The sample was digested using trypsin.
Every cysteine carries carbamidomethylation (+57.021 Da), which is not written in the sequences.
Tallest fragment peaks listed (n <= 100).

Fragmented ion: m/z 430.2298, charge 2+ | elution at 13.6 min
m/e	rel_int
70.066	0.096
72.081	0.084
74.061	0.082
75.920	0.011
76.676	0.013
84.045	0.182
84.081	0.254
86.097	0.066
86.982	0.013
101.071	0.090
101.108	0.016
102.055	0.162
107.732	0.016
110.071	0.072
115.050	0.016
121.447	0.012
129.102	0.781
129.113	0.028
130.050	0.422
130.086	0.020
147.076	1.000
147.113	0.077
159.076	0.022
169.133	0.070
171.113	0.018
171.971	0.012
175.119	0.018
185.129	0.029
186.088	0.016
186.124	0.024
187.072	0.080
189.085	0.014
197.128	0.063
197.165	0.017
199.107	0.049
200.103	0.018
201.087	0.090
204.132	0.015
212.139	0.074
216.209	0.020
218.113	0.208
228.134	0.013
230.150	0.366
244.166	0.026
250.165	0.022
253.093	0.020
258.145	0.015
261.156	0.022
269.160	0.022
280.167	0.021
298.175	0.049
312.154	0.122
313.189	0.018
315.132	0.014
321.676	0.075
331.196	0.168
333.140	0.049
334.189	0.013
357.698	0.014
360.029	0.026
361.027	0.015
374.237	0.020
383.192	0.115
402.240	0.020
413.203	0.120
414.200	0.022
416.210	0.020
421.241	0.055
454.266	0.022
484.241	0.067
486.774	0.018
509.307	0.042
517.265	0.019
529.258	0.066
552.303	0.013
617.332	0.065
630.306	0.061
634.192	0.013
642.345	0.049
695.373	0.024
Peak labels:
70.066  P immonium
72.081  V immonium
74.061  a1
84.045  Q-NH3 immonium
84.081  K-NH3 immonium
101.071  Q immonium
101.108  K immonium
130.050  y1-NH3
147.076  y1
159.076  internal DA-CO
169.133  internal PV-CO
171.113  internal TP-CO
187.072  internal DA
197.128  internal PV
199.107  internal TP
200.103  y2-H2O
201.087  y2-NH3
212.139  b2-H2O
218.113  y2
230.150  b2
280.167  internal TPV-H2O
298.175  internal TPV
312.154  internal PVD
313.189  b3-H2O
315.132  y3-H2O
321.676  b6^2
331.196  b3
333.140  y3
383.192  internal PVDA
413.203  internal TPVD
414.200  y4-H2O
509.307  b5-H2O
529.258  y5
630.306  y6
642.345  b6
695.373  b7-H2O
Leading candidate: TKTPVDAQ
How sure: 98%
Also possible: n/a
Chemical formula: C36H62N10O14 | Backbone bonds with an ion: 5 of 7 | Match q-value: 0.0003